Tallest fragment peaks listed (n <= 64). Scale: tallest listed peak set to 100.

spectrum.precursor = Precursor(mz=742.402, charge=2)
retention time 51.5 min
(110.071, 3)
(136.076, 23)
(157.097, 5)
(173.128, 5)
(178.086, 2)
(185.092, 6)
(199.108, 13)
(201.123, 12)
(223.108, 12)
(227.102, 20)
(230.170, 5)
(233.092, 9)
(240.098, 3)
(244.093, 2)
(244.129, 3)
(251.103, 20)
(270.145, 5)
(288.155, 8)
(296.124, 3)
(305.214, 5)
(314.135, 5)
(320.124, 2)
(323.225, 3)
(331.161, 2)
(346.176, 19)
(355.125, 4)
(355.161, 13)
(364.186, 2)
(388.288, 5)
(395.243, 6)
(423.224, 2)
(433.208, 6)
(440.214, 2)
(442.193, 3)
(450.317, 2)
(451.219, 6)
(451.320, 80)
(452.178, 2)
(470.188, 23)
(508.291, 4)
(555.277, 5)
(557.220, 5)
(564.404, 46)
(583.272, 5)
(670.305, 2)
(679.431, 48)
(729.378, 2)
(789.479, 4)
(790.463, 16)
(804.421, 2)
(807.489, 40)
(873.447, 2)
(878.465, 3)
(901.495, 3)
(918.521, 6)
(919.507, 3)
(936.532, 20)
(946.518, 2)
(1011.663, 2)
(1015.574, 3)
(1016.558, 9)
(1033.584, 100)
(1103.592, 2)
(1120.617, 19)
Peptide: YSLSPEQDIK(+304.21)
ID confidence: near certain
Also possible: none found
Modifications: a TMTpro tag on K10
Elemental formula: C60[13C]7H107N13[15N]2O22
Calculated mass: 1482.7891 Da
Share of listed intensity explained: 90%
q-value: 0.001
Source protein: Acyl-CoA thioesterase 9 (Acot9, F7ETS0)
Position in protein: 156-165
Taxon: Rattus norvegicus
Measured neutral mass: 1482.789 Da
Residues the ladder does not order: Y1-S2
Ion assignments: imm. Y = 136.076, SP-CO internal = 157.097, SL-CO internal = 173.128, SP internal = 185.092, PE-CO internal = 199.108, SL internal = 201.123, a2 = 223.108, PE internal = 227.102, b2-H2O = 233.092, QD internal = 244.093, b2 = 251.103, SLS-H2O internal = 270.145, SLS internal = 288.155, SPE-H2O internal = 296.124, whole tag = 305.214, SPE internal = 314.135, b3-H2O = 346.176, PEQ internal = 355.161, b3 = 364.186, a4 = 423.224, b4-H2O = 433.208, SPEQ internal = 442.193, b4 = 451.219, y1 = 451.320, PEQD internal = 470.188, y6-H2O++ = 508.291, y2 = 564.404, PEQDI internal = 583.272, y3 = 679.431, y4-H2O = 789.479, y4-NH3 = 790.463, y4 = 807.489, y5-H2O = 918.521, y5-NH3 = 919.507, y5 = 936.532, y6-H2O = 1015.574, y6-NH3 = 1016.558, y6 = 1033.584, y7-NH3 = 1103.592, y7 = 1120.617

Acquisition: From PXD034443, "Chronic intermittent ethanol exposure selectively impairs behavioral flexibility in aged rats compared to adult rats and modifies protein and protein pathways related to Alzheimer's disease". Species sampled: Rattus norvegicus. Young adult (8 weeks) and aged (70 weeks) rats received ethanol or water by gavage every other day ten times, then were tested for spatial memory and behavioral flexibility. Hippocampal proteomes and phosphoproteomes were compared between ethanol- and water-treated rats within each age group using TMTpro multiplexing, with one plex per age group fractionated into many runs. Proteins were cut into peptides with trypsin. For these measurements the instrument was Q Exactive HF.